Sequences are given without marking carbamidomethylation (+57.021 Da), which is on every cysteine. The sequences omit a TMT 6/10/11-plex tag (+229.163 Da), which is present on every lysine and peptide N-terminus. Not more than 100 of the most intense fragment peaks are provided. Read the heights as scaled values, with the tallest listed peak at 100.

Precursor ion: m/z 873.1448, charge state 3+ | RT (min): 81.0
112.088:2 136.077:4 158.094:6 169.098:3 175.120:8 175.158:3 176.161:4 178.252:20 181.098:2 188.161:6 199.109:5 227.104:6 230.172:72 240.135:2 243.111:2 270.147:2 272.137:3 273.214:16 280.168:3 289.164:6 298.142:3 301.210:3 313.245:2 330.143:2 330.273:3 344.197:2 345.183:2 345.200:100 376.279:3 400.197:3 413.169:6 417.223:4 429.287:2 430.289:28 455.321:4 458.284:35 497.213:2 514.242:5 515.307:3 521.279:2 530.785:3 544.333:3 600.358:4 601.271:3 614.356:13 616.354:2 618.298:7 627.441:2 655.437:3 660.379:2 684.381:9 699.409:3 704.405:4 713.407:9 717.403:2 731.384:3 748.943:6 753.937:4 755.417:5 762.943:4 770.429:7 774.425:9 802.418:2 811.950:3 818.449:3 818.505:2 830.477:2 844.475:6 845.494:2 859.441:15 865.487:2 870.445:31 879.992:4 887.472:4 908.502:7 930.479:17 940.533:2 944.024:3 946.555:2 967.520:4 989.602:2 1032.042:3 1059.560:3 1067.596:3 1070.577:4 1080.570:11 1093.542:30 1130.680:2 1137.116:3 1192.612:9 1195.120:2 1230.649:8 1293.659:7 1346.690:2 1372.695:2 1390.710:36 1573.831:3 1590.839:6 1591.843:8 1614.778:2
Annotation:
- R-NH3 immonium, 112.09
- Y immonium, 136.08
- y1-NH3, 158.09
- y1, 175.12
- internal-PT-H2O, 181.10
- internal-PT, 199.11
- internal-PE, 227.10
- cleaved tag, 230.17
- internal-NQ, 243.11
- y3-NH3, 272.14
- y3, 289.16
- internal-PEA, 298.14
- internal-SNQ, 330.14
- b1, 345.20
- y4-NH3, 400.20
- internal-PEAD, 413.17
- y4, 417.22
- a2, 430.29
- internal-KP, 455.32
- b2, 458.28
- y5-NH3, 514.24
- internal-ADK, 544.33
- y6-NH3, 601.27
- b7(2+), 614.36
- y6, 618.30
- internal-KPTV, 655.44
- b4, 684.38
- b9-H2O(2+), 704.41
- b9(2+), 713.41
- y7, 731.38
- b10-H2O(2+), 753.94
- b5, 755.42
- b10(2+), 762.94
- internal-PEADK, 770.43
- y8, 802.42
- b11(2+), 844.48
- y9, 859.44
- y15-H2O(2+), 865.49
- b6, 870.45
- b12(2+), 879.99
- b13(2+), 908.50
- y10, 930.48
- b14(2+), 944.02
- y17(2+), 967.52
- y18(2+), 1032.04
- y19(2+), 1080.57
- y11, 1093.54
- y20(2+), 1137.12
- y12, 1192.61
- y13, 1293.66
- y14-H2O, 1372.70
- y14, 1390.71
Sequence: DIPEADKPTVYAGAISNQGGR
Estimated confidence: 0.99
Modifications: only the fixed ones; Calculated monoisotopic mass: 2616.3913 Da; Precursor mass error: +8.1 ppm; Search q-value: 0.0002; Protein match: Periplasmic binding protein (Dhaf_0343, B8G1N7); Neutral mass: 2616.413 Da; Order not fixed by the main ion series: S16-N17

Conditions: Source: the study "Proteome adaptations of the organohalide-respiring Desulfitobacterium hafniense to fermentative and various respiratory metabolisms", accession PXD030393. Derived from Desulfitobacterium hafniense DCB-2. The proteins were cleaved with trypsin. Which instrument and fragmentation? Orbitrap Fusion Lumos and HCD.